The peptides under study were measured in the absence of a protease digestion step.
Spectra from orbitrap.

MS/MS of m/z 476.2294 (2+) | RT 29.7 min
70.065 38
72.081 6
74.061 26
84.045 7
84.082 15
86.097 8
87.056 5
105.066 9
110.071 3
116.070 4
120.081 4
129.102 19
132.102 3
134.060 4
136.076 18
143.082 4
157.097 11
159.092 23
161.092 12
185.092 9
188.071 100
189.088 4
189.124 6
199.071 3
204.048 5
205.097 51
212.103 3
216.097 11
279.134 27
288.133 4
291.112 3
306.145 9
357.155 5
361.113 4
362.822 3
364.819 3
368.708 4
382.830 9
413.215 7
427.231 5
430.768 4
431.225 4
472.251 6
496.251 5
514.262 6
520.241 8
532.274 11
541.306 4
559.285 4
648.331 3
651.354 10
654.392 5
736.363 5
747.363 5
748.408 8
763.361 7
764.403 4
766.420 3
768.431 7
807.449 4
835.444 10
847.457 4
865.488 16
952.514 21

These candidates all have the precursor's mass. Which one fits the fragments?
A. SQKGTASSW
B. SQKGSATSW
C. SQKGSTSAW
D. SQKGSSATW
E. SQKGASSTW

Option: E; peptide: SQKGASSTW. Looking at matched b and y ions, we get 4 for A, 5 for B, 4 for C, 5 for D and 7 for E.

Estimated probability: 99%
Identified fragments: imm. T at 74.06, imm. Q-NH3 at 84.05, imm. K-NH3 at 84.08, imm. W at 159.09, b2-NH3 at 199.07, y1 at 205.10, b2 at 216.10, y2-H2O at 288.13, y2 at 306.15, b5 at 472.25, b6 at 559.29, y7 at 736.36, b8 at 747.36